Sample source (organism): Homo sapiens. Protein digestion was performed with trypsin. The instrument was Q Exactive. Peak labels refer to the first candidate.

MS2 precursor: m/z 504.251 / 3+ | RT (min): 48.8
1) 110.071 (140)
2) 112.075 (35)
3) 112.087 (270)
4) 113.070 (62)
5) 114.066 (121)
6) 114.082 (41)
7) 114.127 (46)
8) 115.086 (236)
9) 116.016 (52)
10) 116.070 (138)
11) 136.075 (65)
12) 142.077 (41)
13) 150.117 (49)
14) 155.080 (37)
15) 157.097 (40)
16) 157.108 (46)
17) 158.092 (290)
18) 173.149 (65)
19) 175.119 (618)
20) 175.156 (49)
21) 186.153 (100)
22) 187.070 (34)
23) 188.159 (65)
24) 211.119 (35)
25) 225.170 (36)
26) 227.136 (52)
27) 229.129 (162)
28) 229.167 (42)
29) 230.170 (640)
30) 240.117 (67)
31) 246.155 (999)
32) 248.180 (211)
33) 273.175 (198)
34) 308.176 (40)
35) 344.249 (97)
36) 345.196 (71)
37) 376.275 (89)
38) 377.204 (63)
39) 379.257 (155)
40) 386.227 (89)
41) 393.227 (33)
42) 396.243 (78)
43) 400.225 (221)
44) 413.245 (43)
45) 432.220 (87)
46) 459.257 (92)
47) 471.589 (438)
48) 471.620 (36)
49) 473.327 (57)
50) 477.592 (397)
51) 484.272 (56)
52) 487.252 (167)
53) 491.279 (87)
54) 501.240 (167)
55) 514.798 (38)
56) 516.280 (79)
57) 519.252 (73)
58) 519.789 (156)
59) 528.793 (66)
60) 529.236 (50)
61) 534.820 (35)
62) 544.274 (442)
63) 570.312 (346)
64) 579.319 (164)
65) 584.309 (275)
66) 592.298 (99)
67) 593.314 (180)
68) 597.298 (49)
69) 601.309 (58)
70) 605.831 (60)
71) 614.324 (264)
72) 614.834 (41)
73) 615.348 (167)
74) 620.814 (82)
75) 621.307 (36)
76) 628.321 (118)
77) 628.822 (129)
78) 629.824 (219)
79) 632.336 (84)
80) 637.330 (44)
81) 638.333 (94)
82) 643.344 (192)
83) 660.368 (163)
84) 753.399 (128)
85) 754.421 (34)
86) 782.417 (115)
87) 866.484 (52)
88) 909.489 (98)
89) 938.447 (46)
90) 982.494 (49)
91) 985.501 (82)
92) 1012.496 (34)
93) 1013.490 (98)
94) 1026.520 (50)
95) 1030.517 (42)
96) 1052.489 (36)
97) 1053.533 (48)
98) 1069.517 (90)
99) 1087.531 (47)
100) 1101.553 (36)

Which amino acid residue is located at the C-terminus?
Arginine (R)

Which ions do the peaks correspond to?
175.119  y1 +R
246.155  y2 +A
432.220  y4 +GE
487.252  b2 +(tmt)-PC(cam)
544.274  b3 +G
643.344  b4 +V
400.225  b5(2+) +R
157.108  y1-H2O
158.092  y1-NH3
229.129  y2-NH3
501.240  y5-H3PO4
614.324  y6-H3PO4
782.417  b5-NH3
491.279  b7-H3PO4(2+)
519.789  b8-H3PO4(2+)
584.309  b9-H3PO4(2+)
459.257  a2
516.280  a3
615.348  a4
471.589  parent-H3PO4(3+)
112.087  Imm-R-NH3
230.170  cleaved tag

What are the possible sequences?
- (tmt)-PC(cam)GVRLS(ph)GEAR: secure, 99%

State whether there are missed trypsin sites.
Cleavage was missed after R5, for a total of 1.